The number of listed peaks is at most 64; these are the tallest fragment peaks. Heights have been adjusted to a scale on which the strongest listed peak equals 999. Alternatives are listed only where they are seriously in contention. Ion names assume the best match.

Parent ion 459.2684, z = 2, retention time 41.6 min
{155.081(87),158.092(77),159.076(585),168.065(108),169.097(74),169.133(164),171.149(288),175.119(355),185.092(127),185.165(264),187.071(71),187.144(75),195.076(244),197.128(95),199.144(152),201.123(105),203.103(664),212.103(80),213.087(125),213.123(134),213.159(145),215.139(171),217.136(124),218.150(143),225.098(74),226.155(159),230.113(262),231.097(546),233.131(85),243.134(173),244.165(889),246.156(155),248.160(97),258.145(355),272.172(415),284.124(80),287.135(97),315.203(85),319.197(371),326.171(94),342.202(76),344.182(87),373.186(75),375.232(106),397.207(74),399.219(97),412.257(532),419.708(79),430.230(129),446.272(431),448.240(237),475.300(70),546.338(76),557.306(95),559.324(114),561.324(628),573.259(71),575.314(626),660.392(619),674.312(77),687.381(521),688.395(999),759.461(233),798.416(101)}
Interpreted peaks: 159.076: b2, 201.123: y2-17, 218.150: y2, 258.145: b3, 319.197: y3, 326.171: int. IET-18, 342.202: int. VIE, 344.182: int. IET, 430.230: y4-18, 448.240: y4, 561.324: y5, 660.392: y6, 759.461: y7
Peptide: SAVVIETAK, very high
Modified residues: none | Formula: C40H72N10O14 | Mass error: -0.8 ppm | Protein: Methyltransferase (SPO2108, Q5LRL7) | Residues: 23-31 | Measured neutral mass: 916.522 Da | Order not shown by the fragments: S1-A2, A8-K9
Looks chimeric with: TQGAFPAPK [z=2] - 230.113: b2, 244.165: y2, 287.135: b3, 315.203: y3, 412.257: y4, 559.324: y5, 687.381: y7

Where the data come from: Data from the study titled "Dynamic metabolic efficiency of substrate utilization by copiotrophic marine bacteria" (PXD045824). Species in the dataset: Alteromonas macleodii and Ruegeria pomeroyi DSS-3. Sample details: strain: DSS-3; material: cells; medium: glucose + acetate. The enzyme used for digestion was trypsin. The spectra were recorded on Orbitrap Fusion.